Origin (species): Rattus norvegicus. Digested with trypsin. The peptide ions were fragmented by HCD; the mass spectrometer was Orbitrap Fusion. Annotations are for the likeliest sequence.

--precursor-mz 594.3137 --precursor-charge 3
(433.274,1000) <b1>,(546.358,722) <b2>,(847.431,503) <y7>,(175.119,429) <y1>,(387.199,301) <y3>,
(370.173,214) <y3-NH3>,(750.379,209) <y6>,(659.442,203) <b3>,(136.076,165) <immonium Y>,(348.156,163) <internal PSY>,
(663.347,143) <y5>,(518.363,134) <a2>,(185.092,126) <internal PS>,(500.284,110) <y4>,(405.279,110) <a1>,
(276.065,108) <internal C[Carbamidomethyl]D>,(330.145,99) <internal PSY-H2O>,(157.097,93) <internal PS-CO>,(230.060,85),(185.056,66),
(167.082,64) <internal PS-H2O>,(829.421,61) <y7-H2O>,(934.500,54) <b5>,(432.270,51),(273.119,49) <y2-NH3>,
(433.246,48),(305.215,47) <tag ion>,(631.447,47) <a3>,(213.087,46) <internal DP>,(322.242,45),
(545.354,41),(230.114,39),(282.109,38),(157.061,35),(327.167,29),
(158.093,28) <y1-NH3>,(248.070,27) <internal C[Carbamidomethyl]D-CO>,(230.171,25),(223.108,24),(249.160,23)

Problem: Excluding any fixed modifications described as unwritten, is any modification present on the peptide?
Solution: Yes. Modification list: a TMTpro tag on the N-terminus and carbamidomethylation on C4.

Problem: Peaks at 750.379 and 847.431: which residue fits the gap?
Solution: The step is 97.052; proline (P) has residue mass 97.053 and matches it.

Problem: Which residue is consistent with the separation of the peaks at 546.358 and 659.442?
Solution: The step is 113.084; leucine or isoleucine (L/I) has residue mass 113.084 and matches it.

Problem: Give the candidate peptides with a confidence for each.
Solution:
1) [TMTpro]-QLIC[Carbamidomethyl]DPSYIPDR 99%

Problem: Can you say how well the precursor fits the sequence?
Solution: The deviation from the calculated m/z of 594.3123 is +2.4 ppm.